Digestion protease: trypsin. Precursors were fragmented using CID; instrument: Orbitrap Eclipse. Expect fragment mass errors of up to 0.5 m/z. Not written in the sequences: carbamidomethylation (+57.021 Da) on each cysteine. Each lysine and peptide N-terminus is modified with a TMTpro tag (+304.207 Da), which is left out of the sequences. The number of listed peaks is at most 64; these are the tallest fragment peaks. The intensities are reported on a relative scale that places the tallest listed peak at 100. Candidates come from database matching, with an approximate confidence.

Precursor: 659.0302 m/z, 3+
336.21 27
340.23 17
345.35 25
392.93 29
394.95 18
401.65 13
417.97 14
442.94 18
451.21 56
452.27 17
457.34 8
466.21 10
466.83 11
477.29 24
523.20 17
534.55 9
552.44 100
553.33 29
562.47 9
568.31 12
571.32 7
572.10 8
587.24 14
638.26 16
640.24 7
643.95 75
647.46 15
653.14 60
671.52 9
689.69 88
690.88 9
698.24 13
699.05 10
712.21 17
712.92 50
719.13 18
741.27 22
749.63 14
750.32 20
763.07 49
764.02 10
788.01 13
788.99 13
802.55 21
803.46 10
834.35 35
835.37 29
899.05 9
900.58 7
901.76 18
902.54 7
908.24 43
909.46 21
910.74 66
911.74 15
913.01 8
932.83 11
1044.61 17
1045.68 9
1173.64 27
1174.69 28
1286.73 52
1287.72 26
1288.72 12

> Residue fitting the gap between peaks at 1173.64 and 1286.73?
The distance between the peaks is 113.09, which fits the residue mass of leucine or isoleucine (L/I), 113.08.

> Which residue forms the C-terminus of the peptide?
Lysine, K.

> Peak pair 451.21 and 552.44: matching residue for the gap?
They sit 101.23 apart, and that matches threonine (T) (residue mass 101.05).

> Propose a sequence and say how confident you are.
GDNQS(+27.99)PIELHTK, 90%

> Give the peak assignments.
y1 451.21
y2 552.44
y3^2+ 345.35
y4 802.55
y7^2+ 571.32
b2 477.29
b5 834.35
b8 1173.64
b8^2+ 587.24
b9 1286.73
b9^2+ 643.95
b11^2+ 763.07
b6^2+ or y5^2+ 466.21
y6^2+ or b7^2+ 523.20
b7 or y6 1044.61
precursor-H2O^3+ 653.14
y1 13C 452.27
y2 13C 553.33
y4 13C 803.46
b9 13C 1287.72

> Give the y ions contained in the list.
y1, y2, y3, y4 and y7.

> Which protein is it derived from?
Carbonic anhydrase 3 (Ca3, P16015), residues 25 to 36.

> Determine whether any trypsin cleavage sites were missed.
It has none.

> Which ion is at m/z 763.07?
Ion: b11^2+. m/z: 763.07. Corresponds to the first 11 residues (GDNQSPIELHT), charge 2+.